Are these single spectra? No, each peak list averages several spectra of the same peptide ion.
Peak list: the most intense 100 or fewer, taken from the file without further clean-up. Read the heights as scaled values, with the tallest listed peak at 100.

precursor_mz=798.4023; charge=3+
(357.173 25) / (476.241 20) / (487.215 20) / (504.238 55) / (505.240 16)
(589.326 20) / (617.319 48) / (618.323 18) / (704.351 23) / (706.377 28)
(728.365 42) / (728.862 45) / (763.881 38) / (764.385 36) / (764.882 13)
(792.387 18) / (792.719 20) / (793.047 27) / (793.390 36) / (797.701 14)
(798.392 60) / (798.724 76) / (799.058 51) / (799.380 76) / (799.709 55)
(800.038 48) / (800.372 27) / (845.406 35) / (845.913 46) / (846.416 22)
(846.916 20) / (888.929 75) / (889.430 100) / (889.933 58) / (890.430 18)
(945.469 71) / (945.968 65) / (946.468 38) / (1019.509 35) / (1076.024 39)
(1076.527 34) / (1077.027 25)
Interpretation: LENFLSYAPESWLHPPHDIK - fairly confident
Bond coverage: 8 of 19 | Residues whose order the peaks leave open: L1-E2, P9-H14, P15-K20
Ion assignments: 357.173 b3, 476.241 a4, 487.215 b4-NH3, 504.238 b4, 505.240 b4 isotope, 589.326 a5, 617.319 b5, 618.323 b5 isotope, 704.351 b6, 706.377 y6, 728.365 y12++, 728.862 y12++ isotope, 763.881 y13++, 764.385 y13++ isotope, 764.882 y13++ 2nd isotope, 792.387 prec-H2O+++, 792.719 prec-H2O+++ isotope, 793.047 prec-H2O+++ 2nd isotope, 793.390 prec-H2O+++ 3rd isotope, 798.392 prec+++, 798.724 prec+++ isotope, 799.058 prec+++ 2nd isotope, 799.380 prec+++ 3rd isotope, 845.406 y14++, 845.913 y14++ isotope, 846.416 y14++ 2nd isotope, 846.916 y14++ 3rd isotope, 888.929 y15++, 889.430 y15++ isotope, 889.933 y15++ 2nd isotope, 890.430 y15++ 3rd isotope, 945.469 y16++, 945.968 y16++ isotope, 946.468 y16++ 2nd isotope, 1076.024 y18++, 1076.527 y18++ isotope, 1077.027 y18++ 2nd isotope

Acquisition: Source organism: Zea mays. Ions fragmented via CID.